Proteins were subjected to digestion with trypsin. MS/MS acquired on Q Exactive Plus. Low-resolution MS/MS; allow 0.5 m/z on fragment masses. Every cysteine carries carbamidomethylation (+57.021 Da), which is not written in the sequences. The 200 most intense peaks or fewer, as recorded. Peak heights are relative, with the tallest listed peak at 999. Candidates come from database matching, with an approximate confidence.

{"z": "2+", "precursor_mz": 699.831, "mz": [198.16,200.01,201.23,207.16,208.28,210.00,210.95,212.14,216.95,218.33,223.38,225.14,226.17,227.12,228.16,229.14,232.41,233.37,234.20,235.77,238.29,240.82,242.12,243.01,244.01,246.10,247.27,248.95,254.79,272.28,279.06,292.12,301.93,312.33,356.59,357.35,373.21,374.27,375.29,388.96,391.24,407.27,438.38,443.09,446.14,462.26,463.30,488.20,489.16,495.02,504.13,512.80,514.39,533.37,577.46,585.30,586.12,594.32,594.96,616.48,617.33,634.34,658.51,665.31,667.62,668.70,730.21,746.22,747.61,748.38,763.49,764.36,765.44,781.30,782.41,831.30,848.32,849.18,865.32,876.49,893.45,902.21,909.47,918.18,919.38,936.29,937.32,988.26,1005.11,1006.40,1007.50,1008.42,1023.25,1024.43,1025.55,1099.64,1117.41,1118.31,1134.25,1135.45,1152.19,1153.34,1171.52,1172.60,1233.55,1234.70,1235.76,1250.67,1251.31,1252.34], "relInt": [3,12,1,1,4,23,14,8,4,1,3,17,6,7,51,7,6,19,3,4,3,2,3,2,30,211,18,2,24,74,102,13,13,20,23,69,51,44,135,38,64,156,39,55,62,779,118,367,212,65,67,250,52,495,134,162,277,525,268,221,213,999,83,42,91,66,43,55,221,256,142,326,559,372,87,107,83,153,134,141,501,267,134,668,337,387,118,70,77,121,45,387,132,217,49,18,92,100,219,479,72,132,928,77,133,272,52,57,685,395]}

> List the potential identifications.
QVYDQMTASEVK, firm

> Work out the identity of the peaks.
210.00 = b2-H2O; 246.10 = y2; 357.35 = y3-H2O; 373.21 = b3-H2O; 375.29 = y3; 391.24 = b3; 462.26 = y4; 463.30 = y4 13C; 488.20 = b4-H2O; 533.37 = y5; 634.34 = y6 or b5; 748.38 = y7-NH3 or b6-NH3; 765.44 = y7; 848.32 = b7-H2O; 876.49 = y8-NH3; 893.45 = y8; 909.47 = a8; 1006.40 = b9-H2O; 1008.42 = y9; 1024.43 = b9; 1025.55 = b9 13C; 1135.45 = b10-H2O; 1171.52 = y10; 1172.60 = y10 13C

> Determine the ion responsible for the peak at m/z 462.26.
m/z 462.26 is due to y4, that is, the last 4 residues (SEVK), charge 1+.

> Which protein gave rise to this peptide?
Uncharacterized protein YabN (yabN, P37556), residues 161 to 172.